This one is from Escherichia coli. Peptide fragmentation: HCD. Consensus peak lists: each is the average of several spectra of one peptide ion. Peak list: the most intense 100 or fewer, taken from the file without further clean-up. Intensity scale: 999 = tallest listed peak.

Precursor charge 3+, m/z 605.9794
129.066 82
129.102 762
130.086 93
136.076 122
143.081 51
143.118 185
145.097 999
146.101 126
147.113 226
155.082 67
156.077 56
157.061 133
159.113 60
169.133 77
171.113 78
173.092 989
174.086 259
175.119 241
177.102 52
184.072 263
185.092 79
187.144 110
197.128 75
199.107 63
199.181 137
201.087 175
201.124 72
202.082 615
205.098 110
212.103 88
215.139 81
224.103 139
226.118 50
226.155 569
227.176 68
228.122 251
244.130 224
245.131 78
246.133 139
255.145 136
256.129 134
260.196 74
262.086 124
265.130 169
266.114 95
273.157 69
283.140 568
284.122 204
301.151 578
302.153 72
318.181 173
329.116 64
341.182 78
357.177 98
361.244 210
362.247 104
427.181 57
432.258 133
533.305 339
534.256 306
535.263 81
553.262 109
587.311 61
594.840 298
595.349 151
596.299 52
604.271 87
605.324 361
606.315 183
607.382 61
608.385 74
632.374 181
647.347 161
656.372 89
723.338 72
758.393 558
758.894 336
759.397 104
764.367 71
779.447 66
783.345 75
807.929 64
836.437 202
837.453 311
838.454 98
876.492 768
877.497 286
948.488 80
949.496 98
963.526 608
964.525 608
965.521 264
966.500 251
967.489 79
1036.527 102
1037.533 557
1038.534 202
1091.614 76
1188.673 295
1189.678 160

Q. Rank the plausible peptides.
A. NSVPN(deam)DPKSPFVTSGIR
Probability correct: 0.99

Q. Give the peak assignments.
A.
| m/z | ion |
|---|---|
| 174.09 | a2 |
| 175.12 | y1 |
| 184.07 | b2-H2O |
| 202.08 | b2 |
| 273.16 | a3 |
| 283.14 | b3-H2O |
| 284.12 | b3-NH3 |
| 301.15 | b3 |
| 302.15 | b3 isotope |
| 341.18 | DPK internal |
| 427.18 | VPN(deam)D internal |
| 432.26 | y4 |
| 533.31 | y5 |
| 553.26 | PN(deam)DPK internal |
| 594.84 | y11(2+) |
| 595.35 | y11(2+) isotope |
| 632.37 | y6 |
| 656.37 | PKSPFV internal |
| 758.39 | y14(2+) |
| 758.89 | y14(2+) isotope |
| 759.40 | y14(2+) 2nd isotope |
| 779.45 | y7 |
| 807.93 | y15(2+) |
| 876.49 | y8 |
| 877.50 | y8 isotope |
| 963.53 | y9 |
| 964.53 | y9 isotope |
| 965.52 | y9 2nd isotope |
| 1091.61 | y10 |
| 1188.67 | y11 |
| 1189.68 | y11 isotope |

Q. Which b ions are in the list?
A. b2 and b3.

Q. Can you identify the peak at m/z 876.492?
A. m/z 876.492 is identified as y8, representing the last 8 residues (PFVTSGIR), charge 1+.

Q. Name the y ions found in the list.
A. y1, y4, y5, y6, y7, y8, y9, y10, y11, y14 and y15.